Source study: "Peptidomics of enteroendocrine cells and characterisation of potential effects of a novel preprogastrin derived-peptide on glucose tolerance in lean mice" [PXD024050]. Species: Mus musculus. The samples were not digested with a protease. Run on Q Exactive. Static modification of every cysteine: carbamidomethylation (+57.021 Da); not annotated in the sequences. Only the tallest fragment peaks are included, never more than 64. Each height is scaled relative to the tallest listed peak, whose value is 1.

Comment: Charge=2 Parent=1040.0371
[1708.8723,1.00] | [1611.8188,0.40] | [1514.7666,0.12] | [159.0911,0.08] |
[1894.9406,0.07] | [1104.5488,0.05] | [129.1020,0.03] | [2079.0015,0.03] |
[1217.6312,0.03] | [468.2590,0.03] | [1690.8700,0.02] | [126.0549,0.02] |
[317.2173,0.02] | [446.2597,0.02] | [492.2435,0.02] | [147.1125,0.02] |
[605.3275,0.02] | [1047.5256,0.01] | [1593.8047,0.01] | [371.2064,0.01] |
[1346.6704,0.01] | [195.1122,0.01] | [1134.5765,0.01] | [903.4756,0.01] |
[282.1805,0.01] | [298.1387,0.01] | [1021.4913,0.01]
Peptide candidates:
* IAWPPPAELGGSGSALEEGIK - near certain, 99%
Share of listed intensity explained: 96% | Bonds covered: 12 of 20 | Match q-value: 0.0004 | Source protein: LIM domain and actin-binding protein 1 (Lima1, Q9ERG0) | Taxon: Mus musculus | Observed mass: 2078.060 Da | Order not fixed by the main ion series: I1-A2, P6-A7, G11-S12, G13-E17, G19-I20
Peak identities:
y1-H2O+: 129.1020
y1+: 147.1125
Imm-W: 159.0911
internal-PP: 195.1122
internal-PAE: 298.1387
y3+: 317.2173
b3+: 371.2064
y4+: 446.2597
b4+: 468.2590
internal-PPPAE: 492.2435
internal-PPPAEL: 605.3275
y9+: 903.4756
y11+: 1047.5256
y12+: 1104.5488
y13+: 1217.6312
y14+: 1346.6704
y16+: 1514.7666
y17-H2O+: 1593.8047
y17+: 1611.8188
y18-H2O+: 1690.8700
y18+: 1708.8723
y19+: 1894.9406